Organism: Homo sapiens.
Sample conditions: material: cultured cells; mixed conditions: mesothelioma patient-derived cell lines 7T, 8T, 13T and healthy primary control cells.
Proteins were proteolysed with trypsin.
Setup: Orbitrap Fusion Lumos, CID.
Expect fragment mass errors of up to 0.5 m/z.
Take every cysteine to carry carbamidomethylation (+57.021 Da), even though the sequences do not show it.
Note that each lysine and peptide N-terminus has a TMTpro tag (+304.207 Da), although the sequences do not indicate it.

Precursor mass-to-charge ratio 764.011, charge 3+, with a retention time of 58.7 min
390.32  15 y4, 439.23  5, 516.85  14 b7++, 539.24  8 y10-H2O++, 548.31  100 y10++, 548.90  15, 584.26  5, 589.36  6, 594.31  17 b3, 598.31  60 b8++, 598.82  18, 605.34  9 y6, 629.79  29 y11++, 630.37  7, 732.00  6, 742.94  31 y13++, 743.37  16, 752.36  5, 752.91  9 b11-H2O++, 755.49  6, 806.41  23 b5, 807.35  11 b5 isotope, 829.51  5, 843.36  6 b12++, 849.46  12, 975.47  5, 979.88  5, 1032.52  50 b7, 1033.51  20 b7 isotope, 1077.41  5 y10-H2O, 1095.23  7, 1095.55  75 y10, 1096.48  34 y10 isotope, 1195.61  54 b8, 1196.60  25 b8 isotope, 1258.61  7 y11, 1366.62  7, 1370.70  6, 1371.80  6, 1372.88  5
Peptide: MGTPDPEYPDDYSQGGTR, fairly confident
Modified residues: only the fixed ones
Chemical formula: C91[13C]7H145N23[15N]2O36S
Theoretical neutral mass: 2289.0180 Da
Share of listed intensity explained: 80%
Bonds covered: 6 of 17
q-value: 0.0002
Precursor neutral mass: 2289.011 Da
Stretches of unproven order: M1-T3, P4-D5, P6-E7, P9-Y12, S13-Q14, G15-R18